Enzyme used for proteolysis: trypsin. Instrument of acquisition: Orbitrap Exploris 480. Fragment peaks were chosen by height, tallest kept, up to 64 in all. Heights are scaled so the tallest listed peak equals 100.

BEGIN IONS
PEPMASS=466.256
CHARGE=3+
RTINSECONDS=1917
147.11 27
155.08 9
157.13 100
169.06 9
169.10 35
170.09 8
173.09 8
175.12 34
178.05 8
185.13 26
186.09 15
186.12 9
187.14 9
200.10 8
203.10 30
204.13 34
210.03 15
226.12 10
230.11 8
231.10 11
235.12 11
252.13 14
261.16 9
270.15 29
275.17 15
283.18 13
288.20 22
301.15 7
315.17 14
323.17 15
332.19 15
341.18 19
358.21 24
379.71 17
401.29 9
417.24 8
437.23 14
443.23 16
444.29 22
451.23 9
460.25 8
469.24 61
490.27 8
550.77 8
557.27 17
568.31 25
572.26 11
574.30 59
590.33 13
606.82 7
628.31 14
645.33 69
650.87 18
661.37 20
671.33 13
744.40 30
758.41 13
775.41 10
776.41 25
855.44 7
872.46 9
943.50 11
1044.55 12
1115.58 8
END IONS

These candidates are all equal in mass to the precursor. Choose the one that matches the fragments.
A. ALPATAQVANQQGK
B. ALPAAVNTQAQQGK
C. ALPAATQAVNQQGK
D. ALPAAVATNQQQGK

ALPATAQVANQQGK, choice A.

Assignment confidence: 99%
Annotated peaks: y_1 at 147.11 | y_2 at 204.13 | y_3 at 332.19 | y_4 at 460.25 | y_5 at 574.30 | y_6 at 645.33 | y_6 2+ at 323.17 | y_7 at 744.40 | y_8 at 872.46 | y_9 at 943.50 | y_10 at 1044.55 | y_11 at 1115.58 | y_12 2+ at 606.82 | b_2 at 185.13 | y_2-H2O at 186.12 | y_3-NH3 at 315.17 | y_4-NH3 at 443.23 | y_5-NH3 at 557.27 | y_6-NH3 at 628.31 | y_8-NH3 at 855.44 | a_2 at 157.13 | internal AT-H2O at 155.08 | internal PA at 169.10 | internal AT at 173.09 | internal AN at 186.09 | internal AQ at 200.10 | internal PAT-H2O at 252.13 | internal PAT at 270.15 | internal TAQ at 301.15 | internal PATA at 341.18 | internal PATAQ at 469.24 | internal PATAQV at 568.31